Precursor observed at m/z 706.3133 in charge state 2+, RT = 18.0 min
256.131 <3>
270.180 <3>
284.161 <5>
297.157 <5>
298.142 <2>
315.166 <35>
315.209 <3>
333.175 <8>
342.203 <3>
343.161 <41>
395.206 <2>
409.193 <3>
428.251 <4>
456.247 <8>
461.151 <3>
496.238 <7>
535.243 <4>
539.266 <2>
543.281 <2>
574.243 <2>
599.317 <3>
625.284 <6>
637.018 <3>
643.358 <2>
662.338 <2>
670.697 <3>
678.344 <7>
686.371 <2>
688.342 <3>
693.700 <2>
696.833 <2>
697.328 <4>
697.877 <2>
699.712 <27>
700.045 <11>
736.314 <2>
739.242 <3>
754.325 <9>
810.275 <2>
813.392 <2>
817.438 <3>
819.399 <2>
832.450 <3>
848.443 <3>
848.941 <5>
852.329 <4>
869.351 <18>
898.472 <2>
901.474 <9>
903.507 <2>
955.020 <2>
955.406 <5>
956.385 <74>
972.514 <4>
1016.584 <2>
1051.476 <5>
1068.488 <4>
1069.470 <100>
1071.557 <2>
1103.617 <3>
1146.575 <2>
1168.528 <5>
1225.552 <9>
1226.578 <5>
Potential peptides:
#1 DAGVLSDEEYN[Deamidated]AK (prob. 0.95)
Modified residues: deamidation on N11
Elemental formula: C59H90N14O26
Theoretical neutral mass: 1410.6151 Da
Precursor error: -2.1 ppm
Backbone bonds with an ion: 9 of 12
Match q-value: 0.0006
From protein: Antifreeze protein (MXAN_5582, Q1D0V2)
Residues: 329-341
Precursor neutral mass: 1410.612 Da
Residues whose order the peaks leave open: D1-A2, N11-K13
Matched peaks: y9 1069.470, y8 956.385, b4 343.161, y3-18 315.166, y7 869.351, y11 1225.552, y6 754.325, b5 456.247, y3 333.175, y4 496.238, y5 625.284, y10 1168.528, y9-18 1051.476, y7-17 852.329, y9(2+) 535.243, a5 428.251, internal GVL 270.180, internal SDEE 461.151, y6-18 736.314, b6 543.281

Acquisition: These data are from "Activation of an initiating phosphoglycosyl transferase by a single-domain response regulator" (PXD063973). Organism: Myxococcus xanthus DK 1622. Conditions of this sample: strain: DK1622 background; material: cells. The protein sample was treated with trypsin for digestion. The mass spectrometer used was Orbitrap Exploris 480, with HCD as the fragmentation method.